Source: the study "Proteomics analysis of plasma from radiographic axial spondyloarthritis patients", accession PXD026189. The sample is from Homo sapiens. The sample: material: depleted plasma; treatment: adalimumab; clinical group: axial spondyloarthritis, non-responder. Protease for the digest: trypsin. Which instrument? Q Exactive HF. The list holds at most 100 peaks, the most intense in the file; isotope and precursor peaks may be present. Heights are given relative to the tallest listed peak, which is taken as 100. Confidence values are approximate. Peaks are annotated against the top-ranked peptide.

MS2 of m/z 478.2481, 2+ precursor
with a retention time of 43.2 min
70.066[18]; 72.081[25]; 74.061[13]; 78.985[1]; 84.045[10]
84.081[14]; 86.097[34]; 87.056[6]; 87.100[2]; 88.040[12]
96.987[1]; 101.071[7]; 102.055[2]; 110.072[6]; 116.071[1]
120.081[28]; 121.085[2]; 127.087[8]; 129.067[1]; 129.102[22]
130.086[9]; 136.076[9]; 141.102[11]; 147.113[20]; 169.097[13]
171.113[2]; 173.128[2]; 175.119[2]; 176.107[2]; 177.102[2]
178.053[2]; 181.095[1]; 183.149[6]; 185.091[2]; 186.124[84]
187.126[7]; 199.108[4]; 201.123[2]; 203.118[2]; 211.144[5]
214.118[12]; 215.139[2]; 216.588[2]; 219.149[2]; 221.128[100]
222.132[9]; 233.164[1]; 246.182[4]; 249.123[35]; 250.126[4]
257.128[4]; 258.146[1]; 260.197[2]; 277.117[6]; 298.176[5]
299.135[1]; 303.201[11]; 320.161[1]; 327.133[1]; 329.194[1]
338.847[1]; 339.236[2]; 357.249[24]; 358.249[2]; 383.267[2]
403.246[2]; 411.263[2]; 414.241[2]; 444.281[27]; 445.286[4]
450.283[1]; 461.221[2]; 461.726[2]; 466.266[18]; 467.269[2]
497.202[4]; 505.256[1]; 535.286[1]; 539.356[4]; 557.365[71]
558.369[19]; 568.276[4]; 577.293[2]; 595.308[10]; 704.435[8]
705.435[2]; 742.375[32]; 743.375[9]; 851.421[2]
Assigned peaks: 186.12 [a2]; 742.38 [y6]; 120.08 [imm(F)]; 72.08 [imm(V)]; 129.10 [y1-18]; 147.11 [y1]; 466.27 [y4]; 84.08 [imm(K-17)]; 214.12 [b2]; 303.20 [y3]; 595.31 [y5]; 84.05 [imm(E-18)]; 743.38 [y6+i]; 130.09 [y1-17]; 136.08 [imm(Y)]; 187.13 [a2+i]; 87.06 [a1]; 246.18 [y2]; 497.20 [int. FEYG]; 102.06 [imm(E)]; 577.29 [y5-18]; 467.27 [y4+i]; 121.09 [imm(F)+i]; 320.16 [int. YGV]
Suggested sequence: NVFEYGVK
Reliability: 99%
PTMs: none | Elemental formula: C45H66N10O13 | Precursor error: +0.6 ppm | Matched intensity: 39% | From protein: Complement factor H (CFH, P08603) | Position in protein: 102-109 | Protein's organism: Homo sapiens | Neutral mass: 954.482 Da | Order taken from the database: N1-V2